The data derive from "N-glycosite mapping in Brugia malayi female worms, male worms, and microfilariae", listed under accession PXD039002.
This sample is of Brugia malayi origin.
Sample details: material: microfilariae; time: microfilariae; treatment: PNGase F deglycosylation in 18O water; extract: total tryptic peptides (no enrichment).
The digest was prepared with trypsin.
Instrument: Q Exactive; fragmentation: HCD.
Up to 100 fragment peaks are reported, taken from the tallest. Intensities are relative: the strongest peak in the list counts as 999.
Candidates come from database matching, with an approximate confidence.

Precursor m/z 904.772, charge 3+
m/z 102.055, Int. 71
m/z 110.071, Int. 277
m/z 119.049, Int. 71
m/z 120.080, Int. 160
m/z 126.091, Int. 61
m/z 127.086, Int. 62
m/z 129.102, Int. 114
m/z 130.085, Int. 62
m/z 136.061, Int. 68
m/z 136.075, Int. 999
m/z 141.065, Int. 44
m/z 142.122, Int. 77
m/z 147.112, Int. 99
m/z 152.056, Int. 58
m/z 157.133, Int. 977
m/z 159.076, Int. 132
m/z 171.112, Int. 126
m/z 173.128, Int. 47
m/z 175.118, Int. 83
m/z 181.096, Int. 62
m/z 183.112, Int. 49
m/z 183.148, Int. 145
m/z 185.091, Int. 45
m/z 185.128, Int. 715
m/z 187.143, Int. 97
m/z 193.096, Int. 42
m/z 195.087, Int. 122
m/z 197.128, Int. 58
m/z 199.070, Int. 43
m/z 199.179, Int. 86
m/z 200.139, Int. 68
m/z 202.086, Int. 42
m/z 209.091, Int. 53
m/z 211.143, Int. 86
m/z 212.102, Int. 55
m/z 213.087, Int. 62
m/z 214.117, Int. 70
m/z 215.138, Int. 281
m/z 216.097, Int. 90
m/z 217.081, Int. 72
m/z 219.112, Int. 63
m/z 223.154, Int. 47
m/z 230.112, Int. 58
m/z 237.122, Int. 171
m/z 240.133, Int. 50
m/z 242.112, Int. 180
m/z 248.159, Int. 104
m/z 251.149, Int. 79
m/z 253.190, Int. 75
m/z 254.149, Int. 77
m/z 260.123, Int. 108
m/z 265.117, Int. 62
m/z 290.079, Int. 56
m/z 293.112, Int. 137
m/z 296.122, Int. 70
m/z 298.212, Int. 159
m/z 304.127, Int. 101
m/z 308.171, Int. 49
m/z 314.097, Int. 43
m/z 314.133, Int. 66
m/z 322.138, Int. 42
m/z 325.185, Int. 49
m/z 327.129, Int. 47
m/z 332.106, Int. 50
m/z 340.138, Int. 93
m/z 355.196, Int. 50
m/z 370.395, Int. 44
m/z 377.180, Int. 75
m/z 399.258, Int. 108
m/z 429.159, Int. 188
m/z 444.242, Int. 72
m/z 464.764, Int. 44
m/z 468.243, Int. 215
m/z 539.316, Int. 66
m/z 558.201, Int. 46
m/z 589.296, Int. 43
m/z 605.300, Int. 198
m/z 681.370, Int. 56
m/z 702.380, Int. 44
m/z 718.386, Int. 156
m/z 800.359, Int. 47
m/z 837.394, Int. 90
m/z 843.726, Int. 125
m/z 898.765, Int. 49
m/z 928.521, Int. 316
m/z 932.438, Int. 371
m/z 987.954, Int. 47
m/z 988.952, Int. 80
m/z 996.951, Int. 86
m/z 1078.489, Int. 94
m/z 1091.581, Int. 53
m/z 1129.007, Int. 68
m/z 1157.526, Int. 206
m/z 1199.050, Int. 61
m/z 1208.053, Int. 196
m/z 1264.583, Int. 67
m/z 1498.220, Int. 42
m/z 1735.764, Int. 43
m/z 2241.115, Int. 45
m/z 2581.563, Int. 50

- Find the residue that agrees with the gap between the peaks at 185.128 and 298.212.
  The two peaks differ by 113.084; this matches leucine or isoleucine (L/I), residue mass 113.084.

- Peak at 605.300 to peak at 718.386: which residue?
  Peak-to-peak difference 113.086; matches leucine or isoleucine (L/I), residue mass 113.084.

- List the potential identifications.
  AIITGTYEPTDDETNYPILHGYTK (prob. 0.99)

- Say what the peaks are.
  m/z 136.075: immonium Y
m/z 157.133: a2
m/z 185.128: b2
m/z 932.438: y16^2
m/z 928.521: y8
m/z 215.138: int IT
m/z 110.071: immonium H
m/z 468.243: y4
m/z 1157.526: y20^2
m/z 605.300: y5
m/z 1208.053: y21^2
m/z 429.159: int PTDD
m/z 242.112: int TGT-H2O
m/z 237.122: int TY-CO
m/z 298.212: b3
m/z 718.386: y6
m/z 183.148: int PI-CO
m/z 293.112: int YE
m/z 159.076: int TG
m/z 195.087: int HG
m/z 129.102: y1-H2O
m/z 260.123: int TGT
m/z 399.258: b4
m/z 248.159: y2
m/z 304.127: int GTY-H2O
m/z 147.112: y1
m/z 187.143: int IT-CO
m/z 1078.489: y18^2
m/z 216.097: int TN
m/z 996.951: y17^2
m/z 211.143: int PI
m/z 251.149: int LH
m/z 217.081: int TD
m/z 102.055: immonium E
m/z 296.122: int PTD-H2O
m/z 1129.007: y19^2
m/z 1264.583: y22^2
m/z 314.133: int PTD
m/z 539.316: b6-H2O
m/z 130.085: y1-NH3
m/z 265.117: int TY
m/z 1199.050: y21-H2O^2
m/z 197.128: int IT-H2O
m/z 681.370: int PILHGY
m/z 1091.581: y9
m/z 332.106: int TDD
m/z 308.171: int LHG
m/z 898.765: precursor-H2O^3
m/z 223.154: int LH-CO
m/z 987.954: y17-H2O^2
m/z 558.201: int PTDDE
m/z 141.065: int TG-H2O
m/z 702.380: b7-H2O
m/z 464.764: y8^2
m/z 199.070: int TD-H2O
m/z 314.097: int TDD-H2O
m/z 322.138: int GTY

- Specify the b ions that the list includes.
  b2, b3 and b4.

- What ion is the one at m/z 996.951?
  That's y17^2 at m/z 996.951, in other words the last 17 residues (EPTDDETNYPILHGYTK), charge 2+.

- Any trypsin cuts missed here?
  Missed sites: 0.